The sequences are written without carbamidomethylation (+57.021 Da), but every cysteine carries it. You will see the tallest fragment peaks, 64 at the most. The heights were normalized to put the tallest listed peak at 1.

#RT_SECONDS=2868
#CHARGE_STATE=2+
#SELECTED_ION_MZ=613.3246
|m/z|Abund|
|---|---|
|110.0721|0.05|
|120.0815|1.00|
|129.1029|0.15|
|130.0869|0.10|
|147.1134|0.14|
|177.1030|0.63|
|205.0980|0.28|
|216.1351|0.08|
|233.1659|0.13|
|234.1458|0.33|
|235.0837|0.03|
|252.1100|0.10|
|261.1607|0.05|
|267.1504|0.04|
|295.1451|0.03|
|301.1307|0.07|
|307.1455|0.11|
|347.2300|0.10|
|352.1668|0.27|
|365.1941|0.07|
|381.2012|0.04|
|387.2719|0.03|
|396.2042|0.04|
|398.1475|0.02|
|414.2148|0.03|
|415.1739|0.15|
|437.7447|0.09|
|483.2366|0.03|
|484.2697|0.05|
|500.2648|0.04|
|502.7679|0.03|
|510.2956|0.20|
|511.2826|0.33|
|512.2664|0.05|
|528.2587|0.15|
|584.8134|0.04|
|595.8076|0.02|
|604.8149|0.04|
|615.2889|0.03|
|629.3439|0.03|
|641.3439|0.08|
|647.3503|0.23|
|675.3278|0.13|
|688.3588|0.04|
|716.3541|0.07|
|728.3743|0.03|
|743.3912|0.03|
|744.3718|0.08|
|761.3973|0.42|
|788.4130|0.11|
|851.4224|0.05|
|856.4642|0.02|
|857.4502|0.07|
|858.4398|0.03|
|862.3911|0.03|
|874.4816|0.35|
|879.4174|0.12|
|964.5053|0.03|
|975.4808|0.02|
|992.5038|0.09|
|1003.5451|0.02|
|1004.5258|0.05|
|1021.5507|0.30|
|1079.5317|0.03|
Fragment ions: 147.1134 = y1 | 234.1458 = y2 | 347.2300 = y3 | 510.2956 = y4 | 647.3503 = y5 | 761.3973 = y6 | 381.2012 = y6++ | 874.4816 = y7 | 437.7447 = y7++ | 1021.5507 = y8 | 511.2826 = y8++ | 584.8134 = y9++ | 205.0980 = b2 | 352.1668 = b3 | 716.3541 = b6 | 879.4174 = b7 | 992.5038 = b8 | 1079.5317 = b9 | 129.1029 = y1-H2O | 130.0869 = y1-NH3 | 216.1351 = y2-H2O | 629.3439 = y5-H2O | 743.3912 = y6-H2O | 744.3718 = y6-NH3 | 856.4642 = y7-H2O | 857.4502 = y7-NH3 | 1003.5451 = y8-H2O | 1004.5258 = y8-NH3 | 502.7679 = y8-NH3++ | 862.3911 = b7-NH3 | 975.4808 = b8-NH3 | 177.1030 = a2 | 688.3588 = a6 | 851.4224 = a7 | 964.5053 = a8 | 604.8149 = prec-NH3++ | 233.1659 = int(FL-CO) | 252.1100 = int(NH) | 261.1607 = int(FL) | 267.1504 = int(FF-CO) | 295.1451 = int(FF) | 301.1307 = int(HY) | 365.1941 = int(LNH) | 414.2148 = int(HYL) | 415.1739 = int(NHY) | 512.2664 = int(FLNH) | 528.2587 = int(LNHY) | 110.0721 = imm H | 120.0815 = imm F
Candidate sequences:
  GFFLNHYLSK	99%
Modified residues: none
Chemical formula: C60H84N14O14
Calculated mass: 1224.6291 Da
Error: +4.5 ppm
Share of listed intensity explained: 90%
Backbone bonds with an ion: 9 of 9
From protein: Prostaglandin reductase 3 (PTGR3, Q8N4Q0)
Position in protein: 302-311
Stretches of unproven order: none

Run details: The sample was obtained from Homo sapiens. Method used for fragmentation: HCD.